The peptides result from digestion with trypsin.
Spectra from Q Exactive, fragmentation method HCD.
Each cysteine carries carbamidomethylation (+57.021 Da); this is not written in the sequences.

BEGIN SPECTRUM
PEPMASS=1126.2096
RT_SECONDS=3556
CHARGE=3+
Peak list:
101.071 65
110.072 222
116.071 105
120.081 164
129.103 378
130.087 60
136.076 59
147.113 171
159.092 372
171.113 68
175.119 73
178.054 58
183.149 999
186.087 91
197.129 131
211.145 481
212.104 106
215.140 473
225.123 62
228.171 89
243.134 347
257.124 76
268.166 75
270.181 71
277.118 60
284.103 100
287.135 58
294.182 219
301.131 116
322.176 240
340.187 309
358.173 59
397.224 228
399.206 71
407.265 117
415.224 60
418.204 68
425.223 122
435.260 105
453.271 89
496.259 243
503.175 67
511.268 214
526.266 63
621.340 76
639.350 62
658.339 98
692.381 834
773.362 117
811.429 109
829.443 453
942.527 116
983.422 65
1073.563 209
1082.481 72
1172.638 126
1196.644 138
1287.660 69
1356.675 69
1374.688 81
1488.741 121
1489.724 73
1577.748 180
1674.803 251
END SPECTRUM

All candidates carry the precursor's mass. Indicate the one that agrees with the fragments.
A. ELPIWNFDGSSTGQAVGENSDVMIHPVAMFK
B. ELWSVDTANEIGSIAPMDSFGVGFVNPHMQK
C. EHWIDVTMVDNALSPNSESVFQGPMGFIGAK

A

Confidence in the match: confident, 99%
Explained peaks: y1 147.113, y2 294.182, y3 425.223, y4 496.259, y6 692.381, y7 829.443, y7++ 415.224, y8 942.527, y9 1073.563, y10 1172.638, y11 1287.660, y12 1374.688, y13 1488.741, y15 1674.803, b2 243.134, b3 340.187, b4 453.271, b5 639.350, y1-H2O 129.103, y1-NH3 130.087, y12-H2O 1356.675, b2-H2O 225.123, b3-H2O 322.176, b4-H2O 435.260, b5-H2O 621.340, a2 215.140, internal AV 171.113, internal LP-CO 183.149, internal GQ 186.087, internal PV 197.129, internal LP 211.145, internal GQA 257.124, internal PVA 268.166, internal TGQ 287.135, internal WN 301.131, internal TGQA 358.173, internal PIW 397.224, internal PVAM 399.206, internal PIWN 511.268, internal PIWNF 658.339, internal PIWNFD 773.362, Q immonium 101.071, H immonium 110.072, F immonium 120.081, W immonium 159.092